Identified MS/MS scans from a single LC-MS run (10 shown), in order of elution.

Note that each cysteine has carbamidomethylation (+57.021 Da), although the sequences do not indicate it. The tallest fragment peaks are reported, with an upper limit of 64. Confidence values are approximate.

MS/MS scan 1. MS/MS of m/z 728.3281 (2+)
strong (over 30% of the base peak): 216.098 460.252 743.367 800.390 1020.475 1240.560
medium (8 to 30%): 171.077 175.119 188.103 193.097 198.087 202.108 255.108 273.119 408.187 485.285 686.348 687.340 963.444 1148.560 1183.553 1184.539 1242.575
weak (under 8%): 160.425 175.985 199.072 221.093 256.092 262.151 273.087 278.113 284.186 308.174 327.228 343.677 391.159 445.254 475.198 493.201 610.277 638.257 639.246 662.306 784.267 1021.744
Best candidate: NTGYGYGGPEPTSR 99%
Cleavages seen: 10 of 13
Marked peaks: y1 = 175.12 | a2 = 188.10 | internal GY-CO = 193.10 | b2-H2O = 198.09 | b2-NH3 = 199.07 | b2 = 216.10 | internal GY = 221.09 | b3-H2O = 255.11 | b3-NH3 = 256.09 | y2 = 262.15 | b3 = 273.12 | internal GYG = 278.11 | y4 = 460.25 | b5-H2O = 475.20 | b5 = 493.20 | b6-H2O = 638.26 | b6-NH3 = 639.25 | y13-H2O++ = 662.31 | y6 = 686.35 | y7 = 743.37 | y8 = 800.39 | y10 = 1020.48 | y12 = 1240.56

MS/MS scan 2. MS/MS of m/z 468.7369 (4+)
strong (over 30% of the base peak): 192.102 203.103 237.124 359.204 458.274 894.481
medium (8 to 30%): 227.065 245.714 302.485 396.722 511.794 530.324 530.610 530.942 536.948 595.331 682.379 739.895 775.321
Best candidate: YTEDGGNLKAEVHVPSR 90%
Cleavages seen: 7 of 16
Marked peaks: a2 = 237.12 | y3 = 359.20 | y4 = 458.27 | y9++ = 511.79 | y5 = 595.33 | y13++ = 682.38 | y14++ = 739.90 | y8 = 894.48

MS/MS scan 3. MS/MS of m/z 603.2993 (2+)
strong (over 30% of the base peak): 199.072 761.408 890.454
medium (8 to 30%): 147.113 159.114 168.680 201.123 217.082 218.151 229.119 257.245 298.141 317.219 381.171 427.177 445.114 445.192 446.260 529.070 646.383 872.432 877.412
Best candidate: ESVEDTVEVAK 99%
Cleavages seen: 8 of 10
Marked peaks: y1 = 147.11 | b2-H2O = 199.07 | y2-NH3 = 201.12 | b2 = 217.08 | y2 = 218.15 | internal VE = 229.12 | b3-H2O = 298.14 | y3 = 317.22 | b4-H2O = 427.18 | b4 = 445.19 | y4 = 446.26 | y6 = 646.38 | y7 = 761.41 | y8-H2O = 872.43 | y8 = 890.45

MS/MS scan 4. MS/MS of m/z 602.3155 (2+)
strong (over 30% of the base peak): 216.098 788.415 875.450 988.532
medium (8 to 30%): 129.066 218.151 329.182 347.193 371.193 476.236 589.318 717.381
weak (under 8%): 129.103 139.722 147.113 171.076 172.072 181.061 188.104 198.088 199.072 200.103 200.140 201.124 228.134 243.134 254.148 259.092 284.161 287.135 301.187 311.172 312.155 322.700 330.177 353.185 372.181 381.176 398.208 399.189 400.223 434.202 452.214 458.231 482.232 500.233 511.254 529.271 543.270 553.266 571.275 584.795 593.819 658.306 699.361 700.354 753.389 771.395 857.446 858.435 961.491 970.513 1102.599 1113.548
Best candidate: TNLSAQLEEAK 99%
Cleavages seen: 9 of 10
Marked peaks: y1-H2O = 129.10 | y1 = 147.11 | a2 = 188.10 | b2-H2O = 198.09 | b2-NH3 = 199.07 | internal AQ = 200.10 | y2-H2O = 200.14 | y2-NH3 = 201.12 | b2 = 216.10 | y2 = 218.15 | internal NL = 228.13 | internal LE = 243.13 | internal EE = 259.09 | internal SAQ = 287.14 | a3 = 301.19 | b3-H2O = 311.17 | b3-NH3 = 312.16 | b3 = 329.18 | y3 = 347.19 | internal QLE-H2O = 353.19 | internal QLE = 371.19 | b4-H2O = 398.21 | b4-NH3 = 399.19 | internal LSAQ = 400.22 | y4 = 476.24 | internal QLEE = 500.23 | y5 = 589.32 | y6-H2O = 699.36 | y6-NH3 = 700.35 | y6 = 717.38 | y7-NH3 = 771.40 | y7 = 788.42 | b8 = 857.45 | y8 = 875.45 | y9-H2O = 970.51 | y9 = 988.53

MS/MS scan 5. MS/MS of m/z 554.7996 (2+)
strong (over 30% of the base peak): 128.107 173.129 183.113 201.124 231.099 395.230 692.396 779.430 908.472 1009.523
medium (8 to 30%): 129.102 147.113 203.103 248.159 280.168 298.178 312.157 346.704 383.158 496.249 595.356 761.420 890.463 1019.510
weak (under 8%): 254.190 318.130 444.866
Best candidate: VTESPSIFTK 99%
Cleavages seen: 8 of 9
Marked peaks: y1-H2O = 129.10 | y1 = 147.11 | a2 = 173.13 | b2-H2O = 183.11 | b2 = 201.12 | internal TE-CO = 203.10 | internal TE = 231.10 | y2 = 248.16 | y5++ = 298.18 | b3-H2O = 312.16 | internal TES = 318.13 | y6++ = 346.70 | y3 = 395.23 | b5-H2O = 496.25 | y5 = 595.36 | y6 = 692.40 | y7-H2O = 761.42 | y7 = 779.43 | y8-H2O = 890.46 | y8 = 908.47 | y9 = 1009.52

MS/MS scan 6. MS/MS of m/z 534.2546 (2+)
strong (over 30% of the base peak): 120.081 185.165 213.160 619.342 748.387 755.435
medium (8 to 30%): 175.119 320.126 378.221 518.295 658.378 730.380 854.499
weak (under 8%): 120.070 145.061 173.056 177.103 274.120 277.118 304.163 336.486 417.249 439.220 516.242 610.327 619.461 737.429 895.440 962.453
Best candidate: DGFETTIER 99%
Cleavages seen: 7 of 8
Marked peaks: F immonium = 120.08 | a2 = 145.06 | b2 = 173.06 | y1 = 175.12 | internal FE = 277.12 | y2 = 304.16 | b3 = 320.13 | y3 = 417.25 | y7-H2O++ = 439.22 | y4 = 518.30 | y5 = 619.34 | y6-H2O = 730.38 | y6 = 748.39

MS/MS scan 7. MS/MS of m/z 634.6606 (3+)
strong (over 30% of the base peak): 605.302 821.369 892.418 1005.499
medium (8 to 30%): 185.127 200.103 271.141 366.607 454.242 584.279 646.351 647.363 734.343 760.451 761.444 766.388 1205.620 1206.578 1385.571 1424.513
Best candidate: AQQANAISLIASENQTSR 90%
Cleavages seen: 8 of 17
Marked peaks: internal AI = 185.13 | b2 = 200.10 | b6 = 584.28 | y5 = 605.30 | y6 = 734.34 | b8-H2O = 766.39 | y7 = 821.37 | y8 = 892.42 | y9 = 1005.50 | y11 = 1205.62

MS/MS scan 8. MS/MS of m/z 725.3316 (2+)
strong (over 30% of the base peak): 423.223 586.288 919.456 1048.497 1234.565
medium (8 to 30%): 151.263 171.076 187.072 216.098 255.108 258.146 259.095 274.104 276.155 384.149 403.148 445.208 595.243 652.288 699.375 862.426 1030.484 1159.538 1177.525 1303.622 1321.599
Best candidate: GASGEEGYLYFEK 99%
Cleavages seen: 10 of 12
Marked peaks: internal GE = 187.07 | b3 = 216.10 | b4-H2O = 255.11 | y2-H2O = 258.15 | internal EE = 259.10 | internal SGE = 274.10 | y2 = 276.16 | b5-H2O = 384.15 | internal SGEE = 403.15 | y3 = 423.22 | y4 = 586.29 | y11-H2O++ = 652.29 | y5 = 699.38 | y6 = 862.43 | y7 = 919.46 | y8-H2O = 1030.48 | y8 = 1048.50 | y9-H2O = 1159.54 | y9 = 1177.53 | y10 = 1234.57 | y11 = 1321.60

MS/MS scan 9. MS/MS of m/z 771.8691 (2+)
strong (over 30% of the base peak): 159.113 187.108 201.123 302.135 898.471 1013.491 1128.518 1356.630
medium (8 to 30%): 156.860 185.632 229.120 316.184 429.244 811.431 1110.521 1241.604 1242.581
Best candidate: SVDLDDSSSTFTIR 90%
Cleavages seen: 6 of 13
Marked peaks: a2 = 159.11 | b2 = 187.11 | internal DL-CO = 201.12 | internal DL = 229.12 | b3 = 302.14 | y7 = 811.43 | y8 = 898.47 | y9 = 1013.49 | y10 = 1128.52 | y11 = 1241.60 | y12 = 1356.63

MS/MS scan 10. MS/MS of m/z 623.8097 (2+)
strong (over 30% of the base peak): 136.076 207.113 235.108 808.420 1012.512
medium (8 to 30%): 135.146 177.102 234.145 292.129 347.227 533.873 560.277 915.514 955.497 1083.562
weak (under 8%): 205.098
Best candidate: YAGFGQFEISK 99%
Cleavages seen: 5 of 10
Marked peaks: Y immonium = 136.08 | internal GF-CO = 177.10 | internal GF = 205.10 | a2 = 207.11 | y2 = 234.15 | b2 = 235.11 | b3 = 292.13 | y3 = 347.23 | y7 = 808.42 | y8 = 955.50 | y9 = 1012.51

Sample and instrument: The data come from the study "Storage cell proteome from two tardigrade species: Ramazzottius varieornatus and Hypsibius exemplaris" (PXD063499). The study covers Ramazzottius varieornatus and Hypsibius exemplaris. Storage cells from 100 starved adults per replicate isolated in HBSS, filtered (35 µm), processed with iST kit (lysis, trypsin digestion); nanoLC C18 120 min gradient, Orbitrap Exploris 480 with FAIMS (CV -45/-60), DDA HCD. Sample conditions: material: storage cells; treatment: starved 48 h. Proteolysis was carried out with trypsin. Measured on Orbitrap Exploris 480 (HCD).